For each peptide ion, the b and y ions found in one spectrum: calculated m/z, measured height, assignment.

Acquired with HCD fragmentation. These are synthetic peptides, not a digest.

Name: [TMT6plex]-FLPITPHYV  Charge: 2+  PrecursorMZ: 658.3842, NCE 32
281.15   90 [y2]
377.24   120 [b1]
418.21   160 [y3]
490.32   410 [b2]
515.26   330 [y4]
518.31   869 [b7(2+)]
587.38   30 [b3]
599.84   220 [b8(2+)]
616.31   30 [y5]
700.46   320 [b4]
801.51   999 [b5]
826.45   30 [y7]
898.56   20 [b6]
939.53   20 [y8]
1035.62   50 [b7]

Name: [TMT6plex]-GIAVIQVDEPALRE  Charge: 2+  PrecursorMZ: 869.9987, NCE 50
148.06   10 [y1]
287.19   999 [b1]
304.16   90 [y2]
400.28   759 [b2]
417.25   40 [y3]
471.31   979 [b3]
488.28   20 [y4]
570.38   569 [b4]
585.34   370 [y5]
683.47   140 [b5]
714.38   80 [y6]
811.52   60 [b6]
1025.62   10 [b8]

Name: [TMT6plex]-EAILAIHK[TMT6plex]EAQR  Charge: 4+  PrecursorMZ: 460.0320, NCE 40
175.12   53 [y1]
303.18   21 [y2]
333.20   234 [y6(3+)]
359.21   298 [b1]
370.89   202 [y7(3+)]
374.21   106 [y3]
430.25   924 [b2]
430.76   468 [y5(2+)]
432.26   74 [y9(3+)]
499.29   680 [y6(2+)]
503.26   149 [y4]
543.33   999 [b3]
555.83   670 [y7(2+)]
591.35   149 [y8(2+)]
647.89   85 [y9(2+)]
656.42   21 [b4]
704.44   21 [y10(2+)]
727.46   255 [b5]
739.95   21 [y11(2+)]

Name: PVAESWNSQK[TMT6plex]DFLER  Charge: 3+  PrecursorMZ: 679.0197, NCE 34
175.12   210 [y1]
197.13   440 [b2]
268.17   210 [b3]
304.16   30 [y2]
397.21   70 [b4]
417.25   30 [y3]
484.24   20 [b5]
518.80   40 [y6(2+)]
564.31   260 [y4]
582.83   50 [y7(2+)]
626.35   120 [y8(2+)]
683.37   210 [y9(2+)]
776.41   220 [y10(2+)]
819.93   430 [y11(2+)]
884.45   240 [y12(2+)]
919.97   999 [y13(2+)]
969.50   270 [y14(2+)]

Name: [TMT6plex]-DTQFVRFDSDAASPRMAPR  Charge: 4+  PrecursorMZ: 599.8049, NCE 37
175.12   160 [y1]
272.17   80 [y2]
343.21   70 [y3]
345.20   150 [b1]
364.21   100 [y6(2+)]
407.72   30 [y7(2+)]
443.24   30 [y8(2+)]
446.24   50 [b2]
474.25   150 [y4]
478.76   999 [y9(2+)]
488.77   90 [b6(2+)]
526.26   20 [y14(3+)]
536.27   40 [y10(2+)]
559.28   20 [y15(3+)]
562.31   10 [b7(2+)]
574.30   260 [b3]
579.79   320 [y11(2+)]
608.31   20 [y16(3+)]
619.82   240 [b8(2+)]
637.30   110 [y12(2+)]
641.66   70 [b15(3+)]
650.99   20 [y17(3+)]
663.34   30 [b9(2+)]
684.67   140 [y18(3+)]
685.34   160 [b16(3+)]
709.02   60 [b17(3+)]
710.84   160 [y13(2+)]
720.85   629 [b10(2+)]
721.37   579 [b4]
741.37   40 [b18(3+)]
756.37   190 [b11(2+)]
791.89   100 [b12(2+)]
820.44   40 [b5]
835.40   40 [b13(2+)]

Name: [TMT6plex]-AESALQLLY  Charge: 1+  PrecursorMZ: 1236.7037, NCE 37
301.21   150 [b1]
430.25   330 [b2]
517.28   549 [b3]
588.32   999 [b4]
701.40   719 [b5]
829.46   929 [b6]
942.55   220 [b7]
1055.63   40 [b8]

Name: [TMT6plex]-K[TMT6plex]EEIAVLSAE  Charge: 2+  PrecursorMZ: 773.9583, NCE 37
148.06   70 [y1]
219.10   50 [y2]
306.13   20 [y3]
515.32   999 [b5(2+)]
564.86   509 [b6(2+)]
587.43   20 [b1]
621.40   140 [b7(2+)]
664.91   50 [b8(2+)]
716.47   10 [b2]
845.51   50 [b3]
958.60   50 [b4]
1029.63   100 [b5]
1128.70   40 [b6]

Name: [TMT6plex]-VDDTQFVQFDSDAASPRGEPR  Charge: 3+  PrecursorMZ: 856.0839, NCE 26
175.12   40 [y1]
272.17   999 [y2]
329.24   40 [b1]
356.20   30 [y6(2+)]
399.71   20 [y7(2+)]
444.27   80 [b2]
458.24   30 [y4]
470.75   420 [y9(2+)]
559.29   160 [b3]
571.78   350 [y11(2+)]
629.29   10 [y12(2+)]
660.34   10 [b4]
702.83   10 [y13(2+)]
766.86   10 [y14(2+)]
788.40   60 [b5]
816.39   20 [y15(2+)]
935.47   50 [b6]
940.50   10 [y9]
1004.48   100 [y18(2+)]
1034.54   40 [b7]
1055.52   10 [y10]
1061.99   40 [y19(2+)]
1119.51   20 [y20(2+)]
1148.04   360 [b19(2+)]
1162.59   20 [b8]
1196.57   10 [b20(2+)]

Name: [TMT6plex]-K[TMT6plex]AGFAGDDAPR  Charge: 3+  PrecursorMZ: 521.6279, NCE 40
175.12   370 [y1]
272.17   140 [y2]
294.22   60 [b1(2+)]
329.74   50 [b2(2+)]
343.21   879 [y3]
358.25   150 [b3(2+)]
431.78   160 [b4(2+)]
458.24   380 [y4]
467.30   130 [b5(2+)]
495.81   100 [b6(2+)]
553.32   380 [b7(2+)]
573.26   20 [y5]
587.43   20 [b1]
610.84   999 [b8(2+)]
630.28   70 [y6]
646.36   110 [b9(2+)]
694.88   20 [b10(2+)]
701.32   60 [y7]
848.39   20 [y8]
905.41   40 [y9]
976.45   50 [y10]